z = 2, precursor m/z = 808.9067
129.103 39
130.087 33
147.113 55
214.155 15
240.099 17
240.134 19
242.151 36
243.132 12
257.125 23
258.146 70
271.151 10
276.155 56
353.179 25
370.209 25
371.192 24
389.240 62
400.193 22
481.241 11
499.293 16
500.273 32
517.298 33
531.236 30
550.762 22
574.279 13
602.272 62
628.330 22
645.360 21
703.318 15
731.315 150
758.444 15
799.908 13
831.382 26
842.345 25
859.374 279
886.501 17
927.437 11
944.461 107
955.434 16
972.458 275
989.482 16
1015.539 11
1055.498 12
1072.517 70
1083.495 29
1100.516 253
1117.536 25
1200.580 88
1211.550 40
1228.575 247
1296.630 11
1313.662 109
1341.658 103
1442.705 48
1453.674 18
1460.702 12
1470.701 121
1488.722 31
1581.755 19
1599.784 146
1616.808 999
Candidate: RNEMAEQLQQLEK
Probability: 99%
PTMs: none
Calculated monoisotopic mass: 1615.7988 Da
Matched intensity: 92%
Bonds covered: 12 of 12
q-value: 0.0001
Annotated peaks: 129.103 = y1-H2O, 130.087 = y1-NH3, 147.113 = y1, 214.155 = internal QL-CO, 242.151 = internal QL, 243.132 = internal LE, 257.125 = internal QQ, 258.146 = y2-H2O, 271.151 = b2, 276.155 = y2, 353.179 = internal EQL-H2O, 370.209 = internal QLQ, 371.192 = internal EQL, 389.240 = y3, 400.193 = b3, 500.273 = y4-NH3, 517.298 = y4, 531.236 = b4, 550.762 = b9^2, 574.279 = a5, 602.272 = b5, 628.330 = y5-NH3, 645.360 = y5, 703.318 = a6, 731.315 = b6, 758.444 = y6, 799.908 = p-H2O^2, 831.382 = a7, 842.345 = b7-NH3, 859.374 = b7, 886.501 = y7, 944.461 = a8, 955.434 = b8-NH3, 972.458 = b8, 1015.539 = y8, 1072.517 = a9, 1083.495 = b9-NH3, 1100.516 = b9, 1200.580 = a10, 1211.550 = b10-NH3, 1228.575 = b10, 1313.662 = a11, 1341.658 = b11, 1442.705 = y12-H2O, 1453.674 = b12-NH3, 1460.702 = y12, 1470.701 = b12, 1616.808 = p

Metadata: Species in the dataset: Spodoptera frugiperda and Trichoplusia ni. Sample conditions: strain: High Five; material: cells; extract: tryptic peptides, high pH reversed-phase prefractionated; method: MaxQuant Andromeda peak list, HCD FTMS. The proteins underwent trypsin digestion. Fragment peaks have been charge-reduced to 1+ wherever their charge could be determined.